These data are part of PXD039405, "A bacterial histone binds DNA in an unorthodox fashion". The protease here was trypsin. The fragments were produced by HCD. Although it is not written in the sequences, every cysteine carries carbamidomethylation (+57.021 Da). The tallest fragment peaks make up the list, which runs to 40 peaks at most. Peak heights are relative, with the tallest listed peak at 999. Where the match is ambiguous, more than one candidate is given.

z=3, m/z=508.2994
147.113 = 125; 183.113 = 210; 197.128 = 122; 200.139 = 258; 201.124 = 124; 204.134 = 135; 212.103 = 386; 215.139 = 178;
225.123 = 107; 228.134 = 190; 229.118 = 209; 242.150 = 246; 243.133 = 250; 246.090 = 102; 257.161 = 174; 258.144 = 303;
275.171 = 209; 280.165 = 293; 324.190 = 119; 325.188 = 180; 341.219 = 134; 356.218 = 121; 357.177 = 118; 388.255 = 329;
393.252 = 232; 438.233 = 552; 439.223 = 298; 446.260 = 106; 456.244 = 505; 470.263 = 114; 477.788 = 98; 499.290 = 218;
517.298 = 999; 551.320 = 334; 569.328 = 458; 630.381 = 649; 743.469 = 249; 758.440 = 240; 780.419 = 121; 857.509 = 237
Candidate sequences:
1) QVIDIPNLIELQK (prob. 0.99)
Molecular formula: C69H119N17O21 | Monoisotopic mass: 1521.8766 Da | Precursor mass error: -0.2 ppm | Explained intensity: 84% | Backbone bonds with an ion: 11 of 12 | From protein: DNA-directed RNA polymerase subunit beta (rpoB, Q6MJ09) | Position in protein: 32-44 | Taxon: Bdellovibrio bacteriovorus | Neutral mass: 1521.876 Da
Peak assignments: y1 = 147.113, y2 = 275.171, y3 = 388.255, y4 = 517.298, y5 = 630.381, y6 = 743.469, y7 = 857.509, y8²⁺ = 477.788, b2 = 228.134, b3 = 341.219, b4 = 456.244, b5 = 569.328, b7 = 780.419, y2-H2O = 257.161, y2-NH3 = 258.144, y4-H2O = 499.290, b3-NH3 = 324.190, b4-H2O = 438.233, b4-NH3 = 439.223, b5-H2O = 551.320, a2 = 200.139, int. ID-CO = 201.124, int. PN = 212.103, int. IE-CO = 215.139, int. IE-H2O = 225.123, int. ID = 229.118, int. LQ = 242.150, int. IE = 243.133, int. IPN = 325.188, int. LIE = 356.218, int. NLIE = 470.263